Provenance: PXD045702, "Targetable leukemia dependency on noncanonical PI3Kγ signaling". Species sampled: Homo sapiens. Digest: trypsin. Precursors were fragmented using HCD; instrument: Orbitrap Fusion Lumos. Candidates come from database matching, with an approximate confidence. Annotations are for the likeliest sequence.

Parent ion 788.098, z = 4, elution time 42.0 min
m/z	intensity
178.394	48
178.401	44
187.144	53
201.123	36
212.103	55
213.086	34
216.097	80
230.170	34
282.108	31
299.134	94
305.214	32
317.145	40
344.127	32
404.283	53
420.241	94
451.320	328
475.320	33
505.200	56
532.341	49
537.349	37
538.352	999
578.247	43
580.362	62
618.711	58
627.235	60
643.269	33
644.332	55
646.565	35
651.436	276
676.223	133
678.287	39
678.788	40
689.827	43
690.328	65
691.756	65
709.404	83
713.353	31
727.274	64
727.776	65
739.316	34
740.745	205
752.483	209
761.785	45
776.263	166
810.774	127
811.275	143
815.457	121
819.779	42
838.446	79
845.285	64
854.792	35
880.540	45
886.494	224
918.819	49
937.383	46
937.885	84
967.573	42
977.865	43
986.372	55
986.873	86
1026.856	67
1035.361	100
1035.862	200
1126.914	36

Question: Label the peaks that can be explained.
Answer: 451.320: y1, 538.352: y2, 651.436: y3, 752.483: y4, 880.540: y5, 967.573: y6, 420.241: b1, 644.332: b3, 618.711: b7^2+, 676.223: b8^2+, 740.745: b9^2+, 776.263: b10^2+, 819.779: b11^2+, 1035.361: b15^2+, 713.353: b4-H3PO4, 505.200: b6-H3PO4^2+, 627.235: b8-H3PO4^2+, 691.756: b9-H3PO4^2+, 727.274: b10-H3PO4^2+, 810.774: b11-H2O^2+, 918.819: b13-NH3^2+, 986.372: b15-H3PO4^2+, 1026.856: b15-NH3^2+, 1126.914: b17-NH3^2+, 201.123: internal-LS, 216.097: internal-SQ, 299.134: internal-SQT-H2O, 317.145: internal-SQT, 305.214: whole tag, 727.776: b10-H3PO4^2+ 13C, 811.275: b11-H2O^2+ 13C, 986.873: b15-H3PO4^2+ 13C, 1035.862: b15^2+ 13C

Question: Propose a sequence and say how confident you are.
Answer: (+304.21)-DSHS(+79.97)S(+79.97)EEDEASSQTDLSQTISK(+304.21)
Confidence: 95%

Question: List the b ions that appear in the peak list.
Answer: b1, b3, b7, b8, b9, b10, b11 and b15.

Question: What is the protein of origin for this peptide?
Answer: Torsin-1A-interacting protein 1 (TOR1AIP1, Q5JTV8), residues 153 to 174.

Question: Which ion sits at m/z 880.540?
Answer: That peak, m/z 880.540, is y5: the last 5 residues (QTISK), charge 1+.

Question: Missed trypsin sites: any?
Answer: Missed sites: 0.